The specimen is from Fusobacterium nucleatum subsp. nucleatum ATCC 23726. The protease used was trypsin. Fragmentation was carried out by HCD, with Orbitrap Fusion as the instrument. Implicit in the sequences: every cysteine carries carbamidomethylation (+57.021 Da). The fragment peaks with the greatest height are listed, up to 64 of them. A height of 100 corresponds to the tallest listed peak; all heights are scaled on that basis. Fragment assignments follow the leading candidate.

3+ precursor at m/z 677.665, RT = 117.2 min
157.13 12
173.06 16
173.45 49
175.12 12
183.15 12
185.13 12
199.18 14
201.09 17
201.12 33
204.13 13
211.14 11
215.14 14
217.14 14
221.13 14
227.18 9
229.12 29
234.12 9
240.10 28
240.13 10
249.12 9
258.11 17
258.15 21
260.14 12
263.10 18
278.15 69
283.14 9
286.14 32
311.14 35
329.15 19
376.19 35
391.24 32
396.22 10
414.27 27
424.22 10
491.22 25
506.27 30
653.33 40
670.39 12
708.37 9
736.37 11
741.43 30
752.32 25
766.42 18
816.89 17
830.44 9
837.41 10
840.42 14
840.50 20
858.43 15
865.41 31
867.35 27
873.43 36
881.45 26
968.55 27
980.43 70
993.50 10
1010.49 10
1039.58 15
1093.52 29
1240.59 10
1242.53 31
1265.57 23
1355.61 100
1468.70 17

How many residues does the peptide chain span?
The peptide is 17 residues long.

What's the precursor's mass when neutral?
(m/z − 1.00728) × 3 = 2029.973 Da.

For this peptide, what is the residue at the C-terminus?
It is lysine (K).

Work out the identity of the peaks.
278.15 y2 +MK
391.24 y3 +I
506.27 y4 +D
653.33 y5 +F
766.42 y6 +L
881.45 y7 +D
1010.49 y8 +E
816.89 y13++
873.43 y14++ +I
173.06 b2 +DG
286.14 b3 +I
858.43 b8
1265.57 b11 +YED
260.14 y2-H2O
840.42 b8-H2O
258.15 a3
830.44 a8
376.19 internal DLF
491.22 internal DLFD

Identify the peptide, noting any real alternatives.
* DGIIDRTSYEDLFDIMK, 0.99

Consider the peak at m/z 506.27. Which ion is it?
What appears at m/z 506.27 is y4, namely the last 4 residues (DIMK), charge 1+.

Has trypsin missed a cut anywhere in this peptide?
Yes, 1: after R6.